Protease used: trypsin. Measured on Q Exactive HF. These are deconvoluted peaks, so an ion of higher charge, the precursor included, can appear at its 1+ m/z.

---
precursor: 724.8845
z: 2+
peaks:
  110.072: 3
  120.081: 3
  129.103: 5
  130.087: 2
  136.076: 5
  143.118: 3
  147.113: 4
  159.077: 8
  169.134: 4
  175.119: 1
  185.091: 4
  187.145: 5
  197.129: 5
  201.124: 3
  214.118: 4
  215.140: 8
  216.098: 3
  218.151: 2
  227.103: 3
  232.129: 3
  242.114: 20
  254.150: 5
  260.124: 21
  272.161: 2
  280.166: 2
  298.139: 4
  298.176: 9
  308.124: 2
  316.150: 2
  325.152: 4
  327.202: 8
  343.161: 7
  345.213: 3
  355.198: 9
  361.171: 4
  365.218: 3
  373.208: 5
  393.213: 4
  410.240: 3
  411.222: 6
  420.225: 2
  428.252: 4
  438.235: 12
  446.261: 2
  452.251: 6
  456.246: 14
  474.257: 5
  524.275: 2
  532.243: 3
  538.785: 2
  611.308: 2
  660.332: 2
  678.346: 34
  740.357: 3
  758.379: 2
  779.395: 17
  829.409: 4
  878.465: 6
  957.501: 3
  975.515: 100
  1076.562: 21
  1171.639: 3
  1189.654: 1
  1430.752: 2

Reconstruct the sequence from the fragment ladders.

Charge 2+ and m/z 724.8845 put the neutral mass of the precursor at 1447.754 Da.

The y ladder begins at 19.018 (water plus a proton) and is read from the C-terminus:
y1 147.113: +128.095 = K
y2 218.151: +71.038 = A
y3 365.218: +147.067 = F
y4 452.251: +87.033 = S
y6 678.346: +226.095 = tentatively E + P, order unknown
y7 779.395: +101.049 = T
y8 878.465: +99.070 = V
y9 975.515: +97.050 = P
y10 1076.562: +101.047 = T
y11 1189.654: +113.092 = L/I
What is left from the last y ion to MH+: 259.11 = tentatively C(+57.02) + V, or M + Q, order unknown

b series, read from the N-terminus, beginning at a proton (1.007):
b2 159.077: +158.070 = tentatively A + S, or G + T, order unknown
b3 260.124: +101.047 = T
b4 373.208: +113.084 = L/I
b5 474.257: +101.049 = T

These singly charged ions give only part of the sequence: (158.070 Da)TLTPVT(226.095 Da)SFAK. Leu and Ile weigh the same, so both are written L.

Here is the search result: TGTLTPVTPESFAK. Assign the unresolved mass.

Gap 158.070 -> TG (158.069)
Gap 226.095 -> PE (226.095)
Calculated mass 1447.756 Da; observed 1447.754 Da.

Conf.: 0.99
Fragment matches: [(147.113, "y1 +K"), (218.151, "y2 +A"), (365.218, "y3 +F"), (452.251, "y4 +S"), (678.346, "y6 +PE"), (779.395, "y7 +T"), (878.465, "y8 +V"), (975.515, "y9 +P"), (1076.562, "y10 +T"), (538.785, "y10 2+"), (1189.654, "y11 +L"), (159.077, "b2 +TG"), (260.124, "b3 +T"), (373.208, "b4 +L"), (474.257, "b5 +T"), (129.103, "y1-H2O"), (130.087, "y1-NH3"), (201.124, "y2-NH3"), (660.332, "y6-H2O"), (957.501, "y9-H2O"), (1171.639, "y11-H2O"), (242.114, "b3-H2O"), (355.198, "b4-H2O"), (456.246, "b5-H2O"), (232.129, "a3"), (345.213, "a4"), (446.261, "a5"), (169.134, "internal PV-CO"), (187.145, "internal TL-CO"), (197.129, "internal PV"), (215.140, "internal TL"), (227.103, "internal PE"), (254.150, "internal GTL-H2O"), (272.161, "internal GTL"), (280.166, "internal TPV-H2O"), (298.176, "internal TPV"), (524.275, "internal PVTPE"), (532.243, "internal PESFA"), (611.308, "internal PVTPES"), (120.081, "imm F")]